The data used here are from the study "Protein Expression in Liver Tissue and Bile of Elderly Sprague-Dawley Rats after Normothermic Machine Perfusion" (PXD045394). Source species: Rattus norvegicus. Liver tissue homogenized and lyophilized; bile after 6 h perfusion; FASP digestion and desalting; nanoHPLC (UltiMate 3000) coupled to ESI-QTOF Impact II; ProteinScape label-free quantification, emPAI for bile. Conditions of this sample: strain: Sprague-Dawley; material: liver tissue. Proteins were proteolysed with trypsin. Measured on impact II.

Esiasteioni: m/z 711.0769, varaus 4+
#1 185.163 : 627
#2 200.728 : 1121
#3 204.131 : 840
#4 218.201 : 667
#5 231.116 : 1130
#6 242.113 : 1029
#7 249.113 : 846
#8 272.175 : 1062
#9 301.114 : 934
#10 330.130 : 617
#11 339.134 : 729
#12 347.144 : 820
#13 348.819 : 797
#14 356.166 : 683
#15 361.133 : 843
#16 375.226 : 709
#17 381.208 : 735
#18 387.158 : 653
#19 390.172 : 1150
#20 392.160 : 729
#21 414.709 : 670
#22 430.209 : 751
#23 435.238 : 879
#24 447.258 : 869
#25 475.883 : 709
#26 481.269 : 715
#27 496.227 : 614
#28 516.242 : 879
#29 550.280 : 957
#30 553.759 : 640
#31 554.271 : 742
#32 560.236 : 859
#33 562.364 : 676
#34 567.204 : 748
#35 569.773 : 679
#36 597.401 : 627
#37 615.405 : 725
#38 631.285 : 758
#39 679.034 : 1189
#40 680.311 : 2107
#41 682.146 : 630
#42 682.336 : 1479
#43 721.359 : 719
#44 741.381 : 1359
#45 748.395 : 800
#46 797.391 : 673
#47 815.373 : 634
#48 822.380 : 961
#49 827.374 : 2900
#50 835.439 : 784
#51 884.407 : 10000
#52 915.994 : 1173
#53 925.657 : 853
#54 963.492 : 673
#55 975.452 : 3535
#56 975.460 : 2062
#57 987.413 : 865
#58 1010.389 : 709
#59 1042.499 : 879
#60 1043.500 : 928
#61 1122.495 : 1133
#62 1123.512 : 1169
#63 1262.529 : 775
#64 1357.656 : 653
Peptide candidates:
* FGDIHIYEFYASTEGNIGFMNYPR (prob. 0.90)
Explained intensity: 30%
Measured neutral mass: 2840.278 Da
Order not fixed by the main ion series: F1-E8, F9-I17, M20-N21, P23-R24
Ions assigned:
#1 185.163 : 627 unassigned
#2 200.728 : 1121 unassigned
#3 204.131 : 840 unassigned
#4 218.201 : 667 unassigned
#5 231.116 : 1130 unassigned
#6 242.113 : 1029 unassigned
#7 249.113 : 846 unassigned
#8 272.175 : 1062 y2
#9 301.114 : 934 internal EGN
#10 330.130 : 617 unassigned
#11 339.134 : 729 unassigned
#12 347.144 : 820 unassigned
#13 348.819 : 797 unassigned
#14 356.166 : 683 unassigned
#15 361.133 : 843 unassigned
#16 375.226 : 709 unassigned
#17 381.208 : 735 unassigned
#18 387.158 : 653 unassigned
#19 390.172 : 1150 unassigned
#20 392.160 : 729 unassigned
#21 414.709 : 670 b7-H2O 2+
#22 430.209 : 751 unassigned
#23 435.238 : 879 y3
#24 447.258 : 869 unassigned
#25 475.883 : 709 unassigned
#26 481.269 : 715 unassigned
#27 496.227 : 614 unassigned
#28 516.242 : 879 unassigned
#29 550.280 : 957 unassigned
#30 553.759 : 640 unassigned
#31 554.271 : 742 unassigned
#32 560.236 : 859 unassigned
#33 562.364 : 676 unassigned
#34 567.204 : 748 unassigned
#35 569.773 : 679 unassigned
#36 597.401 : 627 unassigned
#37 615.405 : 725 unassigned
#38 631.285 : 758 unassigned
#39 679.034 : 1189 unassigned
#40 680.311 : 2107 y5
#41 682.146 : 630 unassigned
#42 682.336 : 1479 unassigned
#43 721.359 : 719 unassigned
#44 741.381 : 1359 unassigned
#45 748.395 : 800 unassigned
#46 797.391 : 673 unassigned
#47 815.373 : 634 unassigned
#48 822.380 : 961 unassigned
#49 827.374 : 2900 y6
#50 835.439 : 784 unassigned
#51 884.407 : 10000 y7
#52 915.994 : 1173 unassigned
#53 925.657 : 853 unassigned
#54 963.492 : 673 unassigned
#55 975.452 : 3535 unassigned
#56 975.460 : 2062 b8
#57 987.413 : 865 unassigned
#58 1010.389 : 709 unassigned
#59 1042.499 : 879 unassigned
#60 1043.500 : 928 unassigned
#61 1122.495 : 1133 unassigned
#62 1123.512 : 1169 unassigned
#63 1262.529 : 775 unassigned
#64 1357.656 : 653 unassigned